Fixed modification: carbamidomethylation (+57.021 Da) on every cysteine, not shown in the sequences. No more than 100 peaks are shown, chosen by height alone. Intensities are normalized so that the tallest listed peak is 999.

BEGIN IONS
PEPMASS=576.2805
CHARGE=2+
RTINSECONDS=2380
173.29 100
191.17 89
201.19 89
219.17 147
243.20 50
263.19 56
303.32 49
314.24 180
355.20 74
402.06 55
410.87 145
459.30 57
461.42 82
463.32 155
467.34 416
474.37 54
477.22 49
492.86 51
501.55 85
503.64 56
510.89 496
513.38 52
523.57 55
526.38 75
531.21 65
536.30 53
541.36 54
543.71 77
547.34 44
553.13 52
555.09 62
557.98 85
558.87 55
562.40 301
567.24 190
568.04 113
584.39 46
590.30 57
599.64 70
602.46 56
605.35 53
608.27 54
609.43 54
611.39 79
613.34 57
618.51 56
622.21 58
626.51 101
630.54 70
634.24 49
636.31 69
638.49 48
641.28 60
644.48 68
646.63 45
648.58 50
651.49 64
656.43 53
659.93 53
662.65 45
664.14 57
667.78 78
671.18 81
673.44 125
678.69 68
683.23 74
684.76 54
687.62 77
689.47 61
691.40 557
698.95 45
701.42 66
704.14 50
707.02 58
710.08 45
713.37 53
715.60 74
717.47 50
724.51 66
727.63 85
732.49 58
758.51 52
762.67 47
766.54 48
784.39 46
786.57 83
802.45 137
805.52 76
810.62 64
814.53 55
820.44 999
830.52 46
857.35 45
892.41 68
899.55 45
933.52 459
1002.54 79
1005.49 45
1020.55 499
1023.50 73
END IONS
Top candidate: MSIEEVCRK
Conf.: very strong
Modifications: only the fixed ones
Chemical formula: C46H82N14O16S2
Matched intensity: 51%
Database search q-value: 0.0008
Observed mass: 1150.546 Da
Residues whose order the peaks leave open: none
Peak annotations: y6 820.44, y5 691.40, y8 1020.55, y8++ 510.89, y7 933.52, y7++ 467.34, y4 562.40, parent-H2O++ 567.24, b3-H2O 314.24, y3 463.32, b2 219.17, y6++ 410.87, y6-H2O 802.45, y5-H2O 673.44, a2 191.17, b2-H2O 201.19, y8-H2O 1002.54, b5 590.30, y2 303.32, b8 1005.49

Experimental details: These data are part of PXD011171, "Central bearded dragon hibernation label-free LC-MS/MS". Taxon: Pogona vitticeps. Peptides were generated by digestion with trypsin. The mass spectrometer used for acquisition was Orbitrap Fusion Lumos. Fragments were measured at unit resolution, so match them within 0.5 m/z.